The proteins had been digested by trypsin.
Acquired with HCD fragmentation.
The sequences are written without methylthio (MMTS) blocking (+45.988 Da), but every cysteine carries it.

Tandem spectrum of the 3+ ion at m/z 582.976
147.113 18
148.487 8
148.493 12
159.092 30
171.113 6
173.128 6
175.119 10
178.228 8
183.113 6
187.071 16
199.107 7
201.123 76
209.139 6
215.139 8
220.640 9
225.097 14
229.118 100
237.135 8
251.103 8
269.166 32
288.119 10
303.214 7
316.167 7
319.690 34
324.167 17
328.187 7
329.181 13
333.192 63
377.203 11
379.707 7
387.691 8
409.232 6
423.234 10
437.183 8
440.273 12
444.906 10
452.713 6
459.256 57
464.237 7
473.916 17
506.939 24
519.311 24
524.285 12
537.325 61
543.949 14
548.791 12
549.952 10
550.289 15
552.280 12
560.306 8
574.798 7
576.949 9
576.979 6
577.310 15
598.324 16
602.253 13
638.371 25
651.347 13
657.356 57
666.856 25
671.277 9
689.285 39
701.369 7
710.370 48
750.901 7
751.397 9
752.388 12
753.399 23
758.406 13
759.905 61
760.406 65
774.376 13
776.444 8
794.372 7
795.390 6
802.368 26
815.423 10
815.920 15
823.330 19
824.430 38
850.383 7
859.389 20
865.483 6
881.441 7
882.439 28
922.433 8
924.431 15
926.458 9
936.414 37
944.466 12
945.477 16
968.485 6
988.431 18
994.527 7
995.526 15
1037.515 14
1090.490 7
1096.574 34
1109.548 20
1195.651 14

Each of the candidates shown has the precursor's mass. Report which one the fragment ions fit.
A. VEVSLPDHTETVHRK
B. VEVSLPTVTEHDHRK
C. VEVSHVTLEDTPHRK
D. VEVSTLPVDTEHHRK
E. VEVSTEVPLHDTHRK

C = VEVSHVTLEDTPHRK.

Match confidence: 0.99
Identified fragments: y1 = 147.11, y2 = 303.21, y3 = 440.27, y3++ = 220.64, y4 = 537.33, y4++ = 269.17, y5 = 638.37, y5++ = 319.69, y6 = 753.40, y6++ = 377.20, y7 = 882.44, y8 = 995.53, y9 = 1096.57, y9++ = 548.79, y10 = 1195.65, y10++ = 598.32, y11++ = 666.86, y12++ = 710.37, y12+++ = 473.92, y13++ = 759.91, y13+++ = 506.94, y14++ = 824.43, y14+++ = 549.95, b2 = 229.12, b3 = 328.19, b5 = 552.28, b6 = 651.35, b7 = 752.39, b8 = 865.48, b9 = 994.53, b10 = 1109.55, y4-H2O = 519.31, y12-H2O++ = 701.37, y13-H2O++ = 750.90, y13-NH3++ = 751.40, y14-H2O++ = 815.42, y14-NH3++ = 815.92, a2 = 201.12, a5 = 524.29, int. TP-CO = 171.11, int. TP = 199.11, int. HV-CO = 209.14, int. TL = 215.14, int. SH = 225.10, int. HV = 237.14, int. VSH = 324.17, int. VSHV = 423.23, y14+++ isotope = 550.29, y13++ isotope = 760.41